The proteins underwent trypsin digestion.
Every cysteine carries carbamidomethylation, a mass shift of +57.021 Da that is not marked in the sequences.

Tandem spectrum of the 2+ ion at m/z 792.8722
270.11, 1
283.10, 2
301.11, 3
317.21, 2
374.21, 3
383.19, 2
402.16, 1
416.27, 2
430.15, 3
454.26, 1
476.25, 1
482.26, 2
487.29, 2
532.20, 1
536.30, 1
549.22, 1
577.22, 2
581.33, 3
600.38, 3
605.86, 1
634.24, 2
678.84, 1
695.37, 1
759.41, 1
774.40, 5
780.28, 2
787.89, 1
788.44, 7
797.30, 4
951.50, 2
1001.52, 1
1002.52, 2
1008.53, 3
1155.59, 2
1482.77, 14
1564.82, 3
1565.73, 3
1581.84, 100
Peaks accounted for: 283.10 b3-H2O | 301.11 b3 | 374.21 y3 | 402.16 a4 | 430.15 b4 | 476.25 y8(2+) | 487.29 y4 | 549.22 a5 | 577.22 b5 | 600.38 y5 | 634.24 b6 | 780.28 b7-NH3 | 788.44 y7 | 797.30 b7 | 951.50 y8 | 1008.53 y9 | 1155.59 y10
Putative peptide: DNAEFGYGMLLAQR [0.99]
Molecular formula: C69H105N19O22S
Matched intensity: 23%
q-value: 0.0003
Observed mass: 1583.730 Da
Peptide ends: one end was not made by the enzyme
Residues the ladder does not order: D1-A3, G8-M9, A12-R14